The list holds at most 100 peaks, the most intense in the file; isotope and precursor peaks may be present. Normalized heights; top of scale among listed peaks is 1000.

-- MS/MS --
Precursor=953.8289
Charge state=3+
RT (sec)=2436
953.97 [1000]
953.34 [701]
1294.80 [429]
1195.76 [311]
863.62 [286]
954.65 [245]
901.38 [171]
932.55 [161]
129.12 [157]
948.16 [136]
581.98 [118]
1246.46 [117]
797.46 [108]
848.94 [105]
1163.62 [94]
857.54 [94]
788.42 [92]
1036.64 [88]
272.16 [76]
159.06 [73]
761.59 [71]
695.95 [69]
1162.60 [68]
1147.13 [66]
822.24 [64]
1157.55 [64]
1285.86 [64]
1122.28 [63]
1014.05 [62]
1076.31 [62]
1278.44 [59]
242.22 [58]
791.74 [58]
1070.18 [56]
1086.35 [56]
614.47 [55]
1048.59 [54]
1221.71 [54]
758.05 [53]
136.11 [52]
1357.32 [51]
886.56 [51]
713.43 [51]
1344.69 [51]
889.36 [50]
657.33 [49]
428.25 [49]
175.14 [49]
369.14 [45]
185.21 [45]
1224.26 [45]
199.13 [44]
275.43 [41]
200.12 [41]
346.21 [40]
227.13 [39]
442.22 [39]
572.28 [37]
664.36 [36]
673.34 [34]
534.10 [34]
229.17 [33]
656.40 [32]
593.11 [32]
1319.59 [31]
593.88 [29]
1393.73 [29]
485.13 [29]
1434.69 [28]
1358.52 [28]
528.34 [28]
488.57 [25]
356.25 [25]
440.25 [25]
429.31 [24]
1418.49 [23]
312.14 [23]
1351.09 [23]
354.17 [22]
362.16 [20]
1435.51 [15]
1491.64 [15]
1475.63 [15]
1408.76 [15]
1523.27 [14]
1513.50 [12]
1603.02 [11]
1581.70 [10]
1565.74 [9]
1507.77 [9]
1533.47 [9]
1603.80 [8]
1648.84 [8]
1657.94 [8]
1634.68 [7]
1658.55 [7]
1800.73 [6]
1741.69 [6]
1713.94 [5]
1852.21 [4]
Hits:
  SALPTPHEIRNHLDDYVIGQEQAKK | 99%
Molecular formula: C125H199N37O40 | Calculated monoisotopic mass: 2858.4675 Da | Explained intensity: 38% | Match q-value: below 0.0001
Assignments:
y22^2 1294.80
y20^2 1195.76
y22^3 863.62
y8 or y23^3 901.38
y1-H2O 129.12
precursor-H2O^3 948.16
y21^2 1246.46
y20^3 797.46
b15^2 848.94
y10 1163.62
y7 788.42
b18^2 1036.64
b3 272.16
b2 159.06
y19^2 1147.13
y14^2 822.24
y22-H2O^2 1285.86
y17^2 1014.05
imm. Y 136.11
b24^2 1357.32
b4 369.14
b4^2 185.21
y3 346.21
a5 442.22
y12 1393.73
y23^2 1351.09
b14 1581.70

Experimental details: Protease for the digest: trypsin. The spectra come from Orbitrap Fusion, and fragmentation was by HCD. The fragment scans are low resolution (about ±0.5 m/z).